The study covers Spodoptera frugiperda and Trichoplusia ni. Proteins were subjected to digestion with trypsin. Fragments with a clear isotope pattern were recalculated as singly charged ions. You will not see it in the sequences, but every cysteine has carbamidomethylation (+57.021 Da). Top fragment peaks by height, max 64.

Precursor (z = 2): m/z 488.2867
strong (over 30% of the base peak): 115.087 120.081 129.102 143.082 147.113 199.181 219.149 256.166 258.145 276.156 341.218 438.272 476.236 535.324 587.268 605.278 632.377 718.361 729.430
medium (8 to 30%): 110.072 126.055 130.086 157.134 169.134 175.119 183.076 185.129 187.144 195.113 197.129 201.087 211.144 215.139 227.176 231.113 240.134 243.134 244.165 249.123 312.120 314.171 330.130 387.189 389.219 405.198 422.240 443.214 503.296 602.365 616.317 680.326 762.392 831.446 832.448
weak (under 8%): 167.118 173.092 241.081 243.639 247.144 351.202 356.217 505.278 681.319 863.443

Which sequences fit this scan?
FVPPPPPPK [confident]

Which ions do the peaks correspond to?
120.08 [imm(F)], 129.10 [y1-H2O], 130.09 [y1-NH3], 147.11 [y1], 219.15 [a2], 244.17 [y2], 247.14 [b2], 341.22 [y3], 389.22 [internal PPPP], 438.27 [y4], 535.32 [y5], 632.38 [y6], 729.43 [y7]

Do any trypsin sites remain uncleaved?
The peptide contains none.